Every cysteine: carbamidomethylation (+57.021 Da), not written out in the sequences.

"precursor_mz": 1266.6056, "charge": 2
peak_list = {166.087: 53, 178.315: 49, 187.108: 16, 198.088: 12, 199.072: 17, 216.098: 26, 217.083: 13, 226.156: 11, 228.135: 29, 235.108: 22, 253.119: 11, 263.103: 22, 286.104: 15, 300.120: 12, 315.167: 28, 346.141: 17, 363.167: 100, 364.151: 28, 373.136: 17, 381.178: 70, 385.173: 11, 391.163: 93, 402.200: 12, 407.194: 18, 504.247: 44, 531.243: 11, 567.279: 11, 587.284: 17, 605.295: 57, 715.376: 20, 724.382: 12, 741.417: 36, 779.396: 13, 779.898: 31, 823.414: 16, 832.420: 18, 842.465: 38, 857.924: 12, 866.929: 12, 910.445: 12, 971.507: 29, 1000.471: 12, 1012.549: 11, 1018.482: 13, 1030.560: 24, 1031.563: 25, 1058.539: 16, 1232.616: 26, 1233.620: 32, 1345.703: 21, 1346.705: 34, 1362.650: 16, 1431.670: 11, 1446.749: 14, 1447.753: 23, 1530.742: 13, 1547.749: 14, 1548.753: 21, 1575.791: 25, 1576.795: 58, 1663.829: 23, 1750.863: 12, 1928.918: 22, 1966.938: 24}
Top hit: DFQITPKTVSN[Deamidated]LTESSSESVQSF (prob. 0.95)
Theoretical neutral mass: 2531.1915 Da
Cleavages seen: 13 of 22
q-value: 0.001
Neutral mass: 2531.197 Da
Labelled peaks: 166.09 -> y1; 253.12 -> y2; 381.18 -> y3; 567.28 -> y5; 263.10 -> b2; 391.16 -> b3; 504.25 -> b4; 605.30 -> b5; 1030.56 -> b9; 1232.62 -> b11; 1345.70 -> b12; 1446.75 -> b13; 1575.79 -> b14; 364.15 -> y3-NH3; 587.28 -> b5-H2O; 1012.55 -> b9-H2O; 779.40 -> b14-H2O 2+; 1018.48 -> b19-NH3 2+; 235.11 -> a2; 363.17 -> a3; 187.11 -> int VS; 198.09 -> int QS-H2O; 199.07 -> int ES-H2O; 216.10 -> int QS; 217.08 -> int ES; 226.16 -> int PK; 228.14 -> int VQ; 315.17 -> int SVQ; 402.20 -> int SVQS; 1031.56 -> b9 isotope; 1233.62 -> b11 isotope; 1346.71 -> b12 isotope; 1447.75 -> b13 isotope

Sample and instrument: The biological material was derived from Homo sapiens. Experimental condition: method: Orbitrap Fusion Lumos, chymotrypsin digest, EThcD. Enzyme: chymotrypsin. Method used for fragmentation: HCD.